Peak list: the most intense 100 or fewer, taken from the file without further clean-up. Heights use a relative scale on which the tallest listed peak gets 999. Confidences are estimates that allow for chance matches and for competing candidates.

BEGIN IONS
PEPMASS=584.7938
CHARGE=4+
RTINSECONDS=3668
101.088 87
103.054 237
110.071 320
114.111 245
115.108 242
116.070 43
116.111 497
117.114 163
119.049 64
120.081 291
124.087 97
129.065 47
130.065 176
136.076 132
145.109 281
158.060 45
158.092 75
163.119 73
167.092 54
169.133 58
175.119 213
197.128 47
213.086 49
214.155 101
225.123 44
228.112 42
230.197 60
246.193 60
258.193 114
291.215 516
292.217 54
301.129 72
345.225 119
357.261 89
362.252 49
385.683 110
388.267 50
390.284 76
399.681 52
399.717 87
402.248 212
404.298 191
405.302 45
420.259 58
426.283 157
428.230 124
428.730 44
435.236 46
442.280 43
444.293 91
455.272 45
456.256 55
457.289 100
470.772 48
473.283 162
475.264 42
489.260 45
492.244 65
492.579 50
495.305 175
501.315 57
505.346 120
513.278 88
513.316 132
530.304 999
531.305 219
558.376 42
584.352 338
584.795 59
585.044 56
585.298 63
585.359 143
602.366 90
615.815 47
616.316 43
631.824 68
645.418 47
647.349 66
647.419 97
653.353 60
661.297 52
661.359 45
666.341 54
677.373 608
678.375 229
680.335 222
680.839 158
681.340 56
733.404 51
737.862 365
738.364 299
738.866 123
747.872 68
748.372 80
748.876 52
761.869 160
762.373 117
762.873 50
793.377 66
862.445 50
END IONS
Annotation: y1 +R = 175.119, y3 +AV = 345.225, y4 +Q = 473.283, y5 +G = 530.304, y6 +F = 677.373, y10^2+ = 631.824, y12^2+ +PD = 737.862, y12^3+ = 492.244, b1 +[+144.1021]-I = 258.193, b2 +V = 357.261, b3 +S = 444.293, b5 +SA = 602.366, b6 +M = 733.404, b7 +E = 862.445, b10^2+ +PDR = 615.815, b11^2+ +E = 680.335, b12^2+ +Y = 761.869, y1-NH3 = 158.092, y4-H2O = 455.272, y4-NH3 = 456.256, y5-NH3 = 513.278, y13-H2O^2+ = 793.377, b3-H2O = 426.283, b4-H2O = 513.316, a1 = 230.197, p^4+ = 584.795, PD internal = 213.086, YH internal = 301.129, PDREY internal = 661.297, immonium H = 110.071, immonium F = 120.081, immonium Y = 136.076, cleaved tag = 145.109, tag reporter = 114.111, tag reporter = 115.108, tag reporter = 116.111, tag reporter = 117.114, y12^3+ M+1 = 492.579, y5 M+1 = 531.305, p^4+ M+1 = 585.044, p^4+ M+2 = 585.298, b10^2+ M+1 = 616.316, y6 M+1 = 678.375, b11^2+ M+1 = 680.839, b11^2+ M+2 = 681.340, y12^2+ M+1 = 738.364, y12^2+ M+2 = 738.866, b12^2+ M+1 = 762.373, b12^2+ M+2 = 762.873
Peptide: [+144.1021]-IVSSAMEPDREYHFGQAVR
Est. probability: 99%
Elemental formula: C99[13C]3H158N29[15N]O31S
Matched intensity: 63%
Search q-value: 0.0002
Source protein: Complement factor H (CFH, P08603)
Protein positions: 157-175
Stretches of unproven order: S4-A5, P8-D9, A17-V18

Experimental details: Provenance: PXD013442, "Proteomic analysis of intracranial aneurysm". Biological source: Homo sapiens. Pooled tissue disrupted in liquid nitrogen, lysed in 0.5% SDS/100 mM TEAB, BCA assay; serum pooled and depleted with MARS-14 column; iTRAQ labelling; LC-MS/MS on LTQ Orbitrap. Experimental condition: material: brain vessel tissue; groups in itraq mix: control and three intracranial aneurysm subgroups (pooled). The enzyme used for digestion was trypsin. MS/MS on LTQ Orbitrap, fragmentation by HCD.